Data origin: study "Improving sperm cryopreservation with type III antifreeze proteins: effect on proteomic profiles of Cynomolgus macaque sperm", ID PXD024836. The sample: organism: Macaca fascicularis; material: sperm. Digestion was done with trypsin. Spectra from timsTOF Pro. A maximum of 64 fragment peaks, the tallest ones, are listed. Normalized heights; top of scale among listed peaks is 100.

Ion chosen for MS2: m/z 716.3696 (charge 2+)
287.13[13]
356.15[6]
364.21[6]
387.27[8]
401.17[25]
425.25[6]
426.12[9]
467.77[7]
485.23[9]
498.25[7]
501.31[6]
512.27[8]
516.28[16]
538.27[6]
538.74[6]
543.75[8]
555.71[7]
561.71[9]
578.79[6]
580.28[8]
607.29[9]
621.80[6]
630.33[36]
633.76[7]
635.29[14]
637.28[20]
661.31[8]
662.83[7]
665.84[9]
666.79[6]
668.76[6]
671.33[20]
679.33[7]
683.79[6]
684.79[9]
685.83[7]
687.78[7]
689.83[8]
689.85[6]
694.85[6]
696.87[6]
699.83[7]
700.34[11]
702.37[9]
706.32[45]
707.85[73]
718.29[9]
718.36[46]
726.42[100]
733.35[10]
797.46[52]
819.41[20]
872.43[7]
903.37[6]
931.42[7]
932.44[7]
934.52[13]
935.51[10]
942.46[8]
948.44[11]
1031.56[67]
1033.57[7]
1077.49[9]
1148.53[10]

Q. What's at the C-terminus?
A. R, that is, arginine.

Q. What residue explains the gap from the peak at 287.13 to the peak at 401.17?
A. The gap is 114.04, which matches asparagine (N), residue mass 114.04.

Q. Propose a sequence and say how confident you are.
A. TANNPHAPQNIVR 99%

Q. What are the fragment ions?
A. 287.13 = b3, 387.27 = y3, 401.17 = b4, 467.77 = y8++, 501.31 = y4, 516.28 = y9++, 630.33 = y11++, 635.29 = b6, 665.84 = y12++, 706.32 = b7, 707.85 = parent-NH3++, 726.42 = y6, 797.46 = y7, 931.42 = b9, 934.52 = y8, 1031.56 = y9

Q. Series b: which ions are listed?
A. b3, b4, b6, b7 and b9.

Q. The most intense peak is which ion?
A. Ion y6 is the peak at m/z 726.42: the last 6 residues (PQNIVR), charge 1+.